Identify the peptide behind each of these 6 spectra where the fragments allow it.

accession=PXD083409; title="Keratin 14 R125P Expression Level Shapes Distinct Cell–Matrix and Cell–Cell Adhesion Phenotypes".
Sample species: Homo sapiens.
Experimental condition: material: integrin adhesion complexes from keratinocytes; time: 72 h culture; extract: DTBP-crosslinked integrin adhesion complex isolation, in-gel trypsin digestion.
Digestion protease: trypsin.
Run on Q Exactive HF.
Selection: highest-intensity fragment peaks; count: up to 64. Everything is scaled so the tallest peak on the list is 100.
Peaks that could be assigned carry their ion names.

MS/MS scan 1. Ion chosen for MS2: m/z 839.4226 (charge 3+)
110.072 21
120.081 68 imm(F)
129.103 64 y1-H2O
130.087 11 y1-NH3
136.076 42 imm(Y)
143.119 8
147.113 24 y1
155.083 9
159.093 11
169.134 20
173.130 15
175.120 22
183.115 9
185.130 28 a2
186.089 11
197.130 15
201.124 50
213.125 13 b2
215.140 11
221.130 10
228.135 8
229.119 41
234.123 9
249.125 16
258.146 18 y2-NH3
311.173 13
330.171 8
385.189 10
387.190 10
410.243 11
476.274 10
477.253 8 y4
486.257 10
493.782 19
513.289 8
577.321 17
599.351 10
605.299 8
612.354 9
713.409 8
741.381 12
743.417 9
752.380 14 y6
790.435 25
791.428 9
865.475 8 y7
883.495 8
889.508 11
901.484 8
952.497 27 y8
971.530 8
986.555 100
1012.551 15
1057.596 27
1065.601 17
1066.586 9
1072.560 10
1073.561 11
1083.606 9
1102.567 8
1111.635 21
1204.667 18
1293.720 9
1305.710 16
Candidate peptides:
* [+42.0106]-AVTGYKDPYTGQQISLFQAMQK (prob. 0.40)
* other (prob. 0.60)
Neutral mass: 2515.246 Da

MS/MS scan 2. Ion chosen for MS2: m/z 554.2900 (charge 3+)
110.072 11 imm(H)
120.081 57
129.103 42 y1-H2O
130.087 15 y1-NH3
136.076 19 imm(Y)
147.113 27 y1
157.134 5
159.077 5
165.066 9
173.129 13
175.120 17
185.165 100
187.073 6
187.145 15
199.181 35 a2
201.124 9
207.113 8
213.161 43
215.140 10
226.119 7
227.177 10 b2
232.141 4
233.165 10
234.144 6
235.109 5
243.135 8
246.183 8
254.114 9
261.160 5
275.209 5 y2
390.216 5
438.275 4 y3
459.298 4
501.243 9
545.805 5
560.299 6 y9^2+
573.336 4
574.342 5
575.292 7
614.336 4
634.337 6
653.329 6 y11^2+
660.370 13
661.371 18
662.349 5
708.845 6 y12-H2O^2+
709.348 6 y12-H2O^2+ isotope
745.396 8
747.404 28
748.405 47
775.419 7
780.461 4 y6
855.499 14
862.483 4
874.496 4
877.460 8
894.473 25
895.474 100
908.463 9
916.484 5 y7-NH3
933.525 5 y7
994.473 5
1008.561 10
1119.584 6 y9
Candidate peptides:
* LLEGEDAH[+15.9949]LTQYKK (prob. 0.75)
* other (prob. 0.25)
Neutral mass: 1659.848 Da

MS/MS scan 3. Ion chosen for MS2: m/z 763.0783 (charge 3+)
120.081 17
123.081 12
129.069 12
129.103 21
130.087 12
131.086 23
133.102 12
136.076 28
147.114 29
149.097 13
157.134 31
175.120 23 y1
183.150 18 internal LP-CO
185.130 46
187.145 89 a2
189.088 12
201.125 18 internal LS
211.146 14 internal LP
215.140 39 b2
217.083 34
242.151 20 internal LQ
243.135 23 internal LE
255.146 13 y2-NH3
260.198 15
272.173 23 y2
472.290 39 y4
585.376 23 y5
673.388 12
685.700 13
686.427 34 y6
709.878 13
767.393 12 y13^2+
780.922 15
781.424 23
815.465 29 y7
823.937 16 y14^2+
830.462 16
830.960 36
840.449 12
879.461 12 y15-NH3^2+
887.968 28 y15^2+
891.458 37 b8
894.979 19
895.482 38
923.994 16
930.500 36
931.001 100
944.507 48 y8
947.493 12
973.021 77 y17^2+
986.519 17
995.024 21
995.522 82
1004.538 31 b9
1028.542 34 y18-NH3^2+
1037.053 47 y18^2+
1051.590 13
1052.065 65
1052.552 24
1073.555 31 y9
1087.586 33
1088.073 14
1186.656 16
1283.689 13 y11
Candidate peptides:
* TLQGLQLDLPLEEETLSLPR plus a sodium ion in place of a proton (+21.982 Da), site not determined (prob. 0.90)
Protein's organism: Homo sapiens
Neutral mass: 2286.213 Da

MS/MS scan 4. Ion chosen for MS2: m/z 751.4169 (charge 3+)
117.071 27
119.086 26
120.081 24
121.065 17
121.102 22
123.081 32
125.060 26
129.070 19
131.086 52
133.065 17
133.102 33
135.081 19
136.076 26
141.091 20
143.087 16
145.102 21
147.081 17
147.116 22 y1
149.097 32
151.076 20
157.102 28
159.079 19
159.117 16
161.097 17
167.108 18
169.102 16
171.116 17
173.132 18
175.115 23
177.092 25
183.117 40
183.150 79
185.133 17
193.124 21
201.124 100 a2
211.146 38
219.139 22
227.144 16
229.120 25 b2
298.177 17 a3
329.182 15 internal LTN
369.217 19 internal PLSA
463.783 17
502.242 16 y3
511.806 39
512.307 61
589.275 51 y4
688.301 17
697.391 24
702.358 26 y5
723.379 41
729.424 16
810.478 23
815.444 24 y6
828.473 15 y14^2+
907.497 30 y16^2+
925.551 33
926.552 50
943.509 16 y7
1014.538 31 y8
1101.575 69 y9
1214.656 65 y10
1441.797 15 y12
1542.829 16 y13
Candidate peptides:
* EVPLSALTNILSAQLISHW[+31.9898]K (prob. 0.85)
* other (prob. 0.15)
Chemical formula: C102H166N26O31
Calculated mass: 2251.2212 Da
Error: +3.4 ppm
Matched intensity: 32%
Backbone bonds with an ion: 14 of 19
Protein's organism: Homo sapiens
Neutral mass: 2251.229 Da

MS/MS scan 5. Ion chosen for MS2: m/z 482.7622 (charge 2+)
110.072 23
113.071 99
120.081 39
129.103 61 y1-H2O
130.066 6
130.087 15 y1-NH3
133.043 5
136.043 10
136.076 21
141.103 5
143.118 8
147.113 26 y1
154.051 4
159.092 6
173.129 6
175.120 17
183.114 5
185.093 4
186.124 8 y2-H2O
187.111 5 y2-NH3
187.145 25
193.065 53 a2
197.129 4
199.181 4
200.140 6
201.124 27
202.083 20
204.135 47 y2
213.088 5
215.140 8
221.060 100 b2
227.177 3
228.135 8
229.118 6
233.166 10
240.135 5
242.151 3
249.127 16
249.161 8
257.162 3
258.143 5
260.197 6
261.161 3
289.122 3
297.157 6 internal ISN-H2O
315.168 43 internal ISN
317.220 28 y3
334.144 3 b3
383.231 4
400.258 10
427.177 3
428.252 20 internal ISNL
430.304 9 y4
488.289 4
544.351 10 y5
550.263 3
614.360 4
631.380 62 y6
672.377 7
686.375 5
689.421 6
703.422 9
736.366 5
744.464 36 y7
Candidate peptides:
* GM[+31.9898]ISNLLGK (prob. 0.85)
* other (prob. 0.15)
Chemical formula: C40H73N11O14S
Calculated mass: 963.5059 Da
Error: +4.1 ppm
Matched intensity: 52%
Backbone bonds with an ion: 7 of 8
Protein's organism: Homo sapiens
Neutral mass: 963.510 Da

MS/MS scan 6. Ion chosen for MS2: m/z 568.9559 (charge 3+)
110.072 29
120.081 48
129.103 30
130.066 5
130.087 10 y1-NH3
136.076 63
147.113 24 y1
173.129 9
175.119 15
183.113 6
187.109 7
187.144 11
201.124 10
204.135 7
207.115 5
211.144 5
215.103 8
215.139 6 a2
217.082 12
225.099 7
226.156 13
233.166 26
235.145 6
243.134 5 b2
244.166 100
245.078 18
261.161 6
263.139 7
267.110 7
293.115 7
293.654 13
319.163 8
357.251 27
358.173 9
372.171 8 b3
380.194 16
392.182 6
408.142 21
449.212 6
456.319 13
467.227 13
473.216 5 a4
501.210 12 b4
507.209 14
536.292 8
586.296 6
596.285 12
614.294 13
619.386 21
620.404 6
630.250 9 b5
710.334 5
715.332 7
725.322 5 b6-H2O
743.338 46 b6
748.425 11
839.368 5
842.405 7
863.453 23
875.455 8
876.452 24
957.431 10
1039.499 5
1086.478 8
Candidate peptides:
* Q[+0.9840]LEEELRTMDQALK (prob. 0.35)
* other (prob. 0.65)
Neutral mass: 1703.846 Da